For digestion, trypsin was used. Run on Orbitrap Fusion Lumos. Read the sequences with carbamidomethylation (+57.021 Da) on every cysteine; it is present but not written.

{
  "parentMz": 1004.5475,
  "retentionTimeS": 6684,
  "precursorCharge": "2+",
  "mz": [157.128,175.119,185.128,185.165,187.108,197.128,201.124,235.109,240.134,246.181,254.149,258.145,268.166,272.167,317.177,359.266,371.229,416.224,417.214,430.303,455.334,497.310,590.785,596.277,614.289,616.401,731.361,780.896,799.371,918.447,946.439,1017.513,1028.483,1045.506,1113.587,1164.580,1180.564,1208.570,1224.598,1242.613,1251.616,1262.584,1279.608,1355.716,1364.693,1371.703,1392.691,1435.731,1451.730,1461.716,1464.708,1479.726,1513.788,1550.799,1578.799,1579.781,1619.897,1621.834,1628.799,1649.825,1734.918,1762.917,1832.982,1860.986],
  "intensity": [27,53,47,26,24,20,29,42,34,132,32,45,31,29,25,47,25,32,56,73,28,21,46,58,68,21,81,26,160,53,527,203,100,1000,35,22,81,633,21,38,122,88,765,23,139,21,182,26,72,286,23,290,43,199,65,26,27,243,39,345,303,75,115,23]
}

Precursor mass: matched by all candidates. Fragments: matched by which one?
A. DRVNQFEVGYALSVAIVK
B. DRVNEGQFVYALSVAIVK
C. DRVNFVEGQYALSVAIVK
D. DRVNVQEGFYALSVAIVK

Best fit: B
The b and y ion matches total 12 for A, 15 for B, 12 for C and 12 for D.

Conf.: secure, 99%
Annotation: 185.128 = int(AL), 187.108 = int(SV), 201.124 = int(LS), 235.109 = int(YA), 240.134 = int(SVA-H2O), 246.181 = y2, 258.145 = int(SVA), 359.266 = y3, 371.229 = int(ALSV), 430.303 = y4, 596.277 = b5-H2O, 614.289 = b5, 616.401 = y6, 731.361 = b13-H2O(2+), 780.896 = b14-H2O(2+), 799.371 = b7, 918.447 = a8, 946.439 = b8, 1017.513 = a9, 1028.483 = b9-NH3, 1045.506 = b9, 1208.570 = b10, 1251.616 = a11, 1262.584 = b11-NH3, 1279.608 = b11, 1364.693 = a12, 1392.691 = b12, 1451.730 = a13, 1461.716 = b13-H2O, 1479.726 = b13, 1550.799 = a14, 1578.799 = b14, 1621.834 = a15, 1649.825 = b15, 1734.918 = a16, 1762.917 = b16